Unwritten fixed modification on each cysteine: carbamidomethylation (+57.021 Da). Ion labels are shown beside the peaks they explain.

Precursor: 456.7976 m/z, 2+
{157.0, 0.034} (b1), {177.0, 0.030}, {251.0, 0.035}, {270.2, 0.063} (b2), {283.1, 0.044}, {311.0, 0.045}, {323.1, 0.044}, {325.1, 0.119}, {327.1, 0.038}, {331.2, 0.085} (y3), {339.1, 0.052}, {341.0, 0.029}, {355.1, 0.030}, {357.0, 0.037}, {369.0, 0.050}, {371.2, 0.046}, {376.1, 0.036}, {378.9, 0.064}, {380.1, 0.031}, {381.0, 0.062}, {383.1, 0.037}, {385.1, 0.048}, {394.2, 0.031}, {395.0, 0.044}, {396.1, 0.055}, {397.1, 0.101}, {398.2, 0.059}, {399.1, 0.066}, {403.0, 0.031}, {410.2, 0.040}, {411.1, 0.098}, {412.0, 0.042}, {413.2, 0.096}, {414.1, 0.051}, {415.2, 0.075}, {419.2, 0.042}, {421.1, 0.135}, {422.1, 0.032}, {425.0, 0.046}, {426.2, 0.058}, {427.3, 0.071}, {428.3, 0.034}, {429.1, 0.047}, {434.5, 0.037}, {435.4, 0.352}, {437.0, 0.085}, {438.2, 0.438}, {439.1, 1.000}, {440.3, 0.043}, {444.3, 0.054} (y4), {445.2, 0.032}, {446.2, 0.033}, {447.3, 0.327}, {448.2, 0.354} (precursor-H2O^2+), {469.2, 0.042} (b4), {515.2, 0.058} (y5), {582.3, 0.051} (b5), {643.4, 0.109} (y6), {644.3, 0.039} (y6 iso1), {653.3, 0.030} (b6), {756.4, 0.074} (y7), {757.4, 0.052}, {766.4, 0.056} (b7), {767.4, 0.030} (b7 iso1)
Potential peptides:
1) (+43.01)-LIQALALK, probability 0.90
Modified residues: carbamylation on the N-terminus | Formula: C42H77N11O11 | Theoretical neutral mass: 911.5804 Da | Intensity explained: 19% | Cleavages seen: 7 of 7 | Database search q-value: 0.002 | Protein's organism: Mus musculus | Residues whose order the peaks leave open: none

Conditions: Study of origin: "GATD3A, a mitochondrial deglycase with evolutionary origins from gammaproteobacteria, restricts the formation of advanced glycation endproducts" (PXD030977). organism=Mus musculus. The study characterises GATD3A, an evolutionarily conserved mitochondrial matrix deglycase, and its interaction partners. This dataset holds anti-FLAG co-immunoprecipitations of endogenously FLAG-tagged GATD3A from mouse heart left ventricular mitochondria, in three replicate experiments without a control group. Experimental condition: strain: C57BL/6J; material: heart left ventricle mitochondria; genotype: Gatd3a FLAG knock-in (homozygous); extract: anti-FLAG co-immunoprecipitation of GATD3A. Cleavage enzyme: trypsin. The instrument in this experiment was Orbitrap Fusion Lumos; ions were fragmented by CID. Expect fragment mass errors of up to 0.5 m/z.